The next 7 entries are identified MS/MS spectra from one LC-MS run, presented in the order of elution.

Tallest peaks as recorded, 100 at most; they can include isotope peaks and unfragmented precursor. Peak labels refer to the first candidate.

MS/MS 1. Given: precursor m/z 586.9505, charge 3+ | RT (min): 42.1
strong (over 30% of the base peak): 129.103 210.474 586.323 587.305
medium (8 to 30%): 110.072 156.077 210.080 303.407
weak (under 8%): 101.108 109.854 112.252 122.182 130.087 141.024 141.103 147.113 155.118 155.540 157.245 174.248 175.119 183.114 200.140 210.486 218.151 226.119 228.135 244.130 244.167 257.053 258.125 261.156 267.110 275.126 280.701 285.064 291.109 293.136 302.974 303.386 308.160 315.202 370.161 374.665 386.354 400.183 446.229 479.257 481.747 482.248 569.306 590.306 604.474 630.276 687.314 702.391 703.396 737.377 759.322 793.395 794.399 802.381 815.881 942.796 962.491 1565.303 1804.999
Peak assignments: 156.077 y1, 293.136 y2, 630.276 y5, 759.322 y6, 687.314 y12^2, 815.881 y14^2, 200.140 b2, 802.381 b14^2, 275.126 y2-H2O, 183.114 b2-NH3, 101.108 a1, 110.072 imm. H
Interpretation: KAWAESQAKEHAEHH
Confidence in the match: firm
Modified residues: none
Elemental formula: C76H111N25O24
Share of listed intensity explained: 12%
Backbone bonds with an ion: 7 of 14
Taxon: Drosophila melanogaster
Stretches of unproven order: A4-K9, H11-E13

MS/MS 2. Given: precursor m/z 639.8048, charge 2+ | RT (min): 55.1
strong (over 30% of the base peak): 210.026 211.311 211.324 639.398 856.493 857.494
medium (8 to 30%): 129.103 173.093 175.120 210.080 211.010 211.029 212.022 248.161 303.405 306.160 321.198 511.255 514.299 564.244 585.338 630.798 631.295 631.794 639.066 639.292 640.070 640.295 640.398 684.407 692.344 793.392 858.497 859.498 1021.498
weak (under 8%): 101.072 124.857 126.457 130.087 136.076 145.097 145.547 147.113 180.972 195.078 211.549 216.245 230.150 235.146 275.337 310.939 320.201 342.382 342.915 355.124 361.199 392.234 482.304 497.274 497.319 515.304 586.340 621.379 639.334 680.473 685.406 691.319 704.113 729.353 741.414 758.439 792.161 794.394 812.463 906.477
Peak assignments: 175.120 y1, 306.160 y2, 564.244 y4, 692.344 y5, 793.392 y6, 906.477 y7, 1021.498 y8, 511.255 y8^2, 355.124 b3-H2O, 101.072 a1, 630.798 precursor-H2O^2, 631.295 precursor-NH3^2, 631.794 precursor-NH3^2+i, 794.394 y6+i
Interpretation: QEDITKEEMR
Confidence in the match: firm
Modified residues: none
Elemental formula: C51H87N15O21S
Share of listed intensity explained: 18%
Backbone bonds with an ion: 7 of 9
Taxon: Drosophila melanogaster
Stretches of unproven order: Q1-E2

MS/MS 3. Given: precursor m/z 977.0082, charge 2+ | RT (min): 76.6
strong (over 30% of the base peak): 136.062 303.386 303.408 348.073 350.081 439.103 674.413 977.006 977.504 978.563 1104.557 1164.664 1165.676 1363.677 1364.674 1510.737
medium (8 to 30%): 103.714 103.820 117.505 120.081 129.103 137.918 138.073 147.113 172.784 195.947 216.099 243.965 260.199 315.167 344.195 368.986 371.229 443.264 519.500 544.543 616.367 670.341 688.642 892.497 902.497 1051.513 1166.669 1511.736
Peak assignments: 147.113 y1, 260.199 y2, 616.367 y5, 902.497 y8, 1104.557 y10, 1363.677 y13, 1510.737 y14, 344.195 b3, 443.264 b4, 1051.513 b10, 129.103 y1-H2O, 371.229 y3-H2O, 977.006 precursor^2, 315.167 internal SQV, 120.081 imm. F, 977.504 precursor^2+i, 1364.674 y13+i, 1511.736 y14+i
Interpretation: KSQVFSTASDGQTQVEIK
Confidence in the match: good
Modified residues: none
Elemental formula: C83H137N23O31
Share of listed intensity explained: 39%
Backbone bonds with an ion: 8 of 17
Taxon: Drosophila melanogaster
Stretches of unproven order: K1-Q3, S6-A8, S9-D10, G11-T13, Q14-E16

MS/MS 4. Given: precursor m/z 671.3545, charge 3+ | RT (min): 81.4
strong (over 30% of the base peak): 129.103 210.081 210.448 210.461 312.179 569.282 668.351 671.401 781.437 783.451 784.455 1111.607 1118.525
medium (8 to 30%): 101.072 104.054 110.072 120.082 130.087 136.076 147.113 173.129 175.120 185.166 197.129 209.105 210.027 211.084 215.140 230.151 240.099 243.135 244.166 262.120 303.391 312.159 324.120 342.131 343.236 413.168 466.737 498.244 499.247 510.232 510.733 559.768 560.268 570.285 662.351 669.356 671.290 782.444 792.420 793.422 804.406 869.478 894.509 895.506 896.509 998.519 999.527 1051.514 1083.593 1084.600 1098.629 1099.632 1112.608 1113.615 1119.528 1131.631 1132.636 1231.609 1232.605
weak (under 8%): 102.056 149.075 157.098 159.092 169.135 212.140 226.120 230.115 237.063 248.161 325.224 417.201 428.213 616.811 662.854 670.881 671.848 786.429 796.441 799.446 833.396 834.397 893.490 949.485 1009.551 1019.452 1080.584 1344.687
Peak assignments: 175.120 y1, 312.179 y2, 498.244 y4, 569.282 y5, 668.351 y6, 781.437 y7, 894.509 y8, 1009.551 y9, 1080.584 y10, 197.129 b2, 804.406 b8, 466.737 b9^2, 1118.525 b11, 559.768 b11^2, 1231.609 b12, 1344.687 b13, 169.135 a2, 428.213 internal QADL, 101.072 imm. Q, 102.056 imm. E, 110.072 imm. H, 499.247 y4+i, 560.268 b11^2+i, 570.285 y5+i, 669.356 y6+i, 782.444 y7+i, 895.506 y8+i, 896.509 y8+2i, 1119.528 b11+i, 1232.605 b12+i
Interpretation: VPQAHAEAQADLLVAADHR
Confidence in the match: firm
Modified residues: none
Elemental formula: C86H138N28O28
Share of listed intensity explained: 39%
Backbone bonds with an ion: 11 of 18
Stretches of unproven order: V1-P2, Q3-A8, A16-D17

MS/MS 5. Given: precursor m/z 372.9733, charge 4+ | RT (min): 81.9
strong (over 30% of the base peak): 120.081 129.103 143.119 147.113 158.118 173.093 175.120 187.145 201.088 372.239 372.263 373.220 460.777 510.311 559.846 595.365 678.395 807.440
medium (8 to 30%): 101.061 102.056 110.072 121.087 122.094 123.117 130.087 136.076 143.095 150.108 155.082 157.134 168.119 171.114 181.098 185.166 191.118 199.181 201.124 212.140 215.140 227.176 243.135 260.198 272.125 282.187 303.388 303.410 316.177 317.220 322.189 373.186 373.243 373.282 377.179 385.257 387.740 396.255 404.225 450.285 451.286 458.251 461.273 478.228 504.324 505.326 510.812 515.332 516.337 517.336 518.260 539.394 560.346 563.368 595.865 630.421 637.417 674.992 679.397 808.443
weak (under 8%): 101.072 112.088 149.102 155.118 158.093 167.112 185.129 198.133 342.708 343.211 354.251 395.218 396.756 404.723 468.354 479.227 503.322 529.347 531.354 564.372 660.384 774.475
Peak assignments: 175.120 y1, 385.257 y3, 396.255 y6^2, 460.777 y7^2, 510.311 y8^2, 559.846 y9^2, 595.365 y10^2, 171.114 b2, 158.093 y1-NH3, 637.417 y5-NH3, 774.475 y6-NH3, 387.740 y6-NH3^2, 143.119 a2, 272.125 internal AEA, 102.056 imm. E, 110.072 imm. H, 112.088 imm. R-NH3, 396.756 y6^2+i, 510.812 y8^2+i, 560.346 y9^2+i, 595.865 y10^2+i
Interpretation: VAEAVVEHLRPIR
Confidence in the match: firm
Modified residues: none
Elemental formula: C66H113N21O18
Share of listed intensity explained: 25%
Backbone bonds with an ion: 8 of 12
Taxon: Drosophila melanogaster
Stretches of unproven order: V1-A2, H8-R10, P11-I12

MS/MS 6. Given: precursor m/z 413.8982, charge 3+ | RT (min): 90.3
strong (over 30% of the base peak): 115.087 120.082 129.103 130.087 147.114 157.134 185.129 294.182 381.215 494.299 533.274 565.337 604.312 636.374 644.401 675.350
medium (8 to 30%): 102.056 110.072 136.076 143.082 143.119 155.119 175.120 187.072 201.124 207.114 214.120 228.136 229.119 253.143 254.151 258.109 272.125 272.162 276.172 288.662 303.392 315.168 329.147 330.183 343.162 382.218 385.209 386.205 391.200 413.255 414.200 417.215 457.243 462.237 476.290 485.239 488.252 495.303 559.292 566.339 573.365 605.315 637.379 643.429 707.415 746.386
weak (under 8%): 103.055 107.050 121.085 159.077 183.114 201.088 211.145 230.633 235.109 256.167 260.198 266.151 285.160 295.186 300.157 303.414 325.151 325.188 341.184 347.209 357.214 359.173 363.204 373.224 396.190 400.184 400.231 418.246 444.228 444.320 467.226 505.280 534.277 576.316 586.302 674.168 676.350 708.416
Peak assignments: 147.114 y1, 294.182 y2, 381.215 y3, 494.299 y4, 565.337 y5, 636.374 y6, 707.415 y7, 276.172 b2, 391.200 b3, 462.237 b4, 533.274 b5, 604.312 b6, 675.350 b7, 746.386 b8, 129.103 y1-H2O, 130.087 y1-NH3, 476.290 y4-H2O, 444.228 b4-H2O, 586.302 b6-H2O, 363.204 a3, 505.280 a5, 576.316 a6, 115.087 internal AA-CO, 143.082 internal AA, 159.077 internal DA-CO, 183.114 internal LS-H2O, 187.072 internal DA, 201.124 internal LS, 207.114 internal SF-CO, 214.120 internal AAA, 235.109 internal SF, 254.151 internal ALS-H2O, 258.109 internal DAA, 272.162 internal ALS, 315.168 internal KDA, 329.147 internal DAAA, 386.205 internal KDAA, 120.082 imm. F, 121.085 imm. F+i, 295.186 y2+i, 382.218 y3+i, 495.303 y4+i, 534.277 b5+i, 566.339 y5+i, 605.315 b6+i, 637.379 y6+i, 676.350 b7+i, 708.416 y7+i
Interpretation: FKDAAAAALSFK
Confidence in the match: firm
Modified residues: none
Elemental formula: C58H90N14O16
Share of listed intensity explained: 66%
Backbone bonds with an ion: 10 of 11
Taxon: Drosophila melanogaster
Stretches of unproven order: F1-K2
Likely co-fragmented peptide: ALAEALLK (2+, m/z 414.77): 185.129 b2, 256.167 b3, 260.198 y2, 385.209 b4, 444.320 y4, 573.365 y5, 644.401 y6

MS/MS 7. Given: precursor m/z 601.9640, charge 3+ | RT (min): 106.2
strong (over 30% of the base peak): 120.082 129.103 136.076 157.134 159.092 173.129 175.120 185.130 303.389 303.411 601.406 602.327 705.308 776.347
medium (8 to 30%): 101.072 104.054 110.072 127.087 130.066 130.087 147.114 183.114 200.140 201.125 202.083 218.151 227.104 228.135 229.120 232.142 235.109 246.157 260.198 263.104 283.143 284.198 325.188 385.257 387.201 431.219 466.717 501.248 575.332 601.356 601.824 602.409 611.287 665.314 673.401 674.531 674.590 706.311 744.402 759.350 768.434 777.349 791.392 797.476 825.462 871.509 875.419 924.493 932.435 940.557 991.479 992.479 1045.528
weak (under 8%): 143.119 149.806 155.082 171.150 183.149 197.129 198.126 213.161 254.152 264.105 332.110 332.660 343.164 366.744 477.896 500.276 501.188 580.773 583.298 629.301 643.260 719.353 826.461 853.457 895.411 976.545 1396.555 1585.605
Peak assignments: 147.114 y1, 218.151 y2, 705.308 y7, 776.347 y8, 875.419 y9, 932.435 y10, 466.717 y10^2, 1045.528 y11, 332.110 b3, 759.350 b7, 129.103 y1-H2O, 130.087 y1-NH3, 200.140 y2-H2O, 201.125 y2-NH3, 643.260 b6-NH3, 706.311 y7+i, 777.349 y8+i
Interpretation: TDDLNTVLGVAGDDEAAK
Confidence in the match: good
Modified residues: none
Elemental formula: C74H122N20O32
Share of listed intensity explained: 20%
Backbone bonds with an ion: 8 of 17
Taxon: Drosophila melanogaster
Stretches of unproven order: T1-D3, L4-V7, G12-A16

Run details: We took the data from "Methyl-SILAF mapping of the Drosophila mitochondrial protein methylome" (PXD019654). This one is from Drosophila melanogaster. The study maps mitochondrial protein methylation in Drosophila larvae using stable isotope labelling of amino acids in flies (methyl-SILAF) on holidic food. These runs appear to test whether folate species contribute methyl groups to proteins: larvae were fed heavy-labelled serine and total lysates were compared with a background run. Enzymatic digestion was performed using trypsin. Spectra were acquired by HCD fragmentation.